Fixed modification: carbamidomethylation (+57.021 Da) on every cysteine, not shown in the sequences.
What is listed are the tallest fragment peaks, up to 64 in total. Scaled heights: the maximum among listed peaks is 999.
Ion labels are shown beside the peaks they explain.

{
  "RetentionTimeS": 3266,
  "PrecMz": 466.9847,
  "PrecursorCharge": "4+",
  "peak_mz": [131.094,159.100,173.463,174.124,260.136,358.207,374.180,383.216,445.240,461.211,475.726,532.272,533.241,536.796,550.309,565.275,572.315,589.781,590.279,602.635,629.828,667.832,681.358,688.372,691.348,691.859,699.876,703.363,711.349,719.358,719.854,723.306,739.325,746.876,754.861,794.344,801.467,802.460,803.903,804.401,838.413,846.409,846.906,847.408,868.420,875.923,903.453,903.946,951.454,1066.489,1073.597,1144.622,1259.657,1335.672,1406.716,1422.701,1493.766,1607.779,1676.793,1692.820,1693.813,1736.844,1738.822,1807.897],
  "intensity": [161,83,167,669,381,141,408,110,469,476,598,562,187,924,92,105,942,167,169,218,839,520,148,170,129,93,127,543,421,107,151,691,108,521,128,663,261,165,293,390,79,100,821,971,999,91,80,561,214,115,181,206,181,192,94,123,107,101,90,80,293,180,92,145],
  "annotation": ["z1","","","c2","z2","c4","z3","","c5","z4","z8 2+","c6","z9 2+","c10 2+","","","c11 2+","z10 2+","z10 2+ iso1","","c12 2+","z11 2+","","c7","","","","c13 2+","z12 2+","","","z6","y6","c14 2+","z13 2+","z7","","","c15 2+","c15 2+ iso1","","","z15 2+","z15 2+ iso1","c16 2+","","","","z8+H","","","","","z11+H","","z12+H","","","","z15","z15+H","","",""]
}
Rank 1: VGSPSSRIDRADFSNEK (prob. 99%)
Elemental formula: C77H125N25O29
Precursor error: +1.2 ppm
Intensity explained: 78%
Bonds covered: 14 of 16
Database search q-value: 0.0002
Source protein: Acylphosphatase-2 (Acyp2, P56375)
Position in protein: 76-92
Measured neutral mass: 1863.910 Da
Stretches of unproven order: V1-G2, S3-P4

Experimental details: The sample is from Mus musculus. Experimental condition: run type: fraction series; strain: C57BL/6; material: hippocampus; extract: synaptosome fraction; treatment: DSSO cross-linking; fraction: SCX fraction 19. The proteins were cleaved with trypsin. Fragment spectra were generated by ETD and measured on LTQ Orbitrap Elite.